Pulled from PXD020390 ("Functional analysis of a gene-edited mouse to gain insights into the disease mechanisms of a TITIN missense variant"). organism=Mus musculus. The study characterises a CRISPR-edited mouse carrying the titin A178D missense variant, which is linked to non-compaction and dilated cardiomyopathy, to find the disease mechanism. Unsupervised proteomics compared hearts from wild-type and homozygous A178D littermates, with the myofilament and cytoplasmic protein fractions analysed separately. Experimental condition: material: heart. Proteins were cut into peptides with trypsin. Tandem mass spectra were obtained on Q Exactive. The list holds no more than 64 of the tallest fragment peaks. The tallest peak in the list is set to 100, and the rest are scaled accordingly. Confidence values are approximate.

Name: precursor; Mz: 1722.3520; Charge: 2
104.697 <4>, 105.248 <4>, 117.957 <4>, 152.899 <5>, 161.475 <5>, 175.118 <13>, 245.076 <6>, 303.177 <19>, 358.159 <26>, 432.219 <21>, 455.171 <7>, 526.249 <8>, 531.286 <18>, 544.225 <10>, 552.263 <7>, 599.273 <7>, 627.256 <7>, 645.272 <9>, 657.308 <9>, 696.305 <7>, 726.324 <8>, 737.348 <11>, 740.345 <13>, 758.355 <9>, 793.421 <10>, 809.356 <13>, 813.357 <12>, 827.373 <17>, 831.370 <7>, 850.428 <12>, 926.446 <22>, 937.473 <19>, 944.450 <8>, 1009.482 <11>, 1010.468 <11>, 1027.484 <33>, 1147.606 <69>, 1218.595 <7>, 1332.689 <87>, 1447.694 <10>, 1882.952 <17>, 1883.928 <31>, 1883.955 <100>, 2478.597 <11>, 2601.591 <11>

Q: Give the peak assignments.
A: y1+ +R 175.118, y2+ +Q 303.177, y3+ +E 432.219, y4+ +V 531.286, y6+ +YV 793.421, y8+ +SG 937.473, y10+ +PL 1147.606, y13+ +GGA 1332.689, y18+ 1883.955, b3+ +IDE 358.159, b6+ +IDA 657.308, b7+ +T 758.355, b9+ +SV 944.450, b7-H2O+ 740.345, b8-H2O+ 827.373, b9-H2O+ 926.446, b10-H2O+ 1027.484, int(DE) 245.076, int(PPELD) 552.263

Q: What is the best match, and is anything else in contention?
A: IDEIDATSVTISWEPPELDGGAPLSGYVVEQR, high

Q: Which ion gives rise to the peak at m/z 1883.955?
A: The m/z 1883.955 peak is y18+, meaning the last 18 residues (PPELDGGAPLSGYVVEQR), charge 1+.

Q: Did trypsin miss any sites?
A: None were missed.